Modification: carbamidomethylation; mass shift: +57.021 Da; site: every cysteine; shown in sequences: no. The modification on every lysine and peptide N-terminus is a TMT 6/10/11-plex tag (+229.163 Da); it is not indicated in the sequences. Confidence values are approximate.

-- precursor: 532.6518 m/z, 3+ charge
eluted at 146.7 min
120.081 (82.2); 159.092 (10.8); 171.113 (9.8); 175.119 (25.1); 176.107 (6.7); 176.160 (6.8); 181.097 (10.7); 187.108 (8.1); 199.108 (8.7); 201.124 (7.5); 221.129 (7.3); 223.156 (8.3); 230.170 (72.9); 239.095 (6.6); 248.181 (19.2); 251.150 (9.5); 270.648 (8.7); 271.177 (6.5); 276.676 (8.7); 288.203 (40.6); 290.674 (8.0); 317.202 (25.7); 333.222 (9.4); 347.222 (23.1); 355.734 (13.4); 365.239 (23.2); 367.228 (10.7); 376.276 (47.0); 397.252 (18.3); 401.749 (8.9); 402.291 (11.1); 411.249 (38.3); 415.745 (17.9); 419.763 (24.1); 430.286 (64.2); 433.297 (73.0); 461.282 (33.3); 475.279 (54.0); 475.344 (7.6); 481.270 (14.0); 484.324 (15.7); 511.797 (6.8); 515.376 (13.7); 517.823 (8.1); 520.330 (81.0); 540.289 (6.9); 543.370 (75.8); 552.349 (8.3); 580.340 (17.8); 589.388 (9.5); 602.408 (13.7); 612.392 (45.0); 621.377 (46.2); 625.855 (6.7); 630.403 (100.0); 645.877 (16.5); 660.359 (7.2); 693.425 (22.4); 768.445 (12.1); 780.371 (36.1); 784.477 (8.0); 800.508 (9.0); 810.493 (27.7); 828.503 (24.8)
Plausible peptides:
  SLLSPTFTSGK (secure, 99%)
Chemical formula: C67[13C]8H124N14[15N]2O21
Theoretical neutral mass: 1594.9336 Da
Explained intensity: 57%
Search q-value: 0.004
Neutral mass: 1594.934 Da
Peak annotations:
m/z 630.403: b4
m/z 120.081: Imm-F
m/z 520.330: y3
m/z 543.370: b3
m/z 433.297: y2
m/z 230.170: intact tag
m/z 430.286: b2
m/z 376.276: y1
m/z 621.377: y4
m/z 612.392: b4-H2O
m/z 810.493: b6-H2O
m/z 317.202: b1
m/z 828.503: b6
m/z 602.408: a4
m/z 515.376: a3
m/z 768.445: y5
m/z 402.291: a2
m/z 181.097: internal PT-H2O
m/z 171.113: internal PT-CO
m/z 800.508: a6
m/z 199.108: internal PT
m/z 201.124: internal LS

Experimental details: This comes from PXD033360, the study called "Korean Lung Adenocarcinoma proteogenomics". In terms of species, the sample is from Homo sapiens. Protease used: trypsin. Measured on Q Exactive (HCD).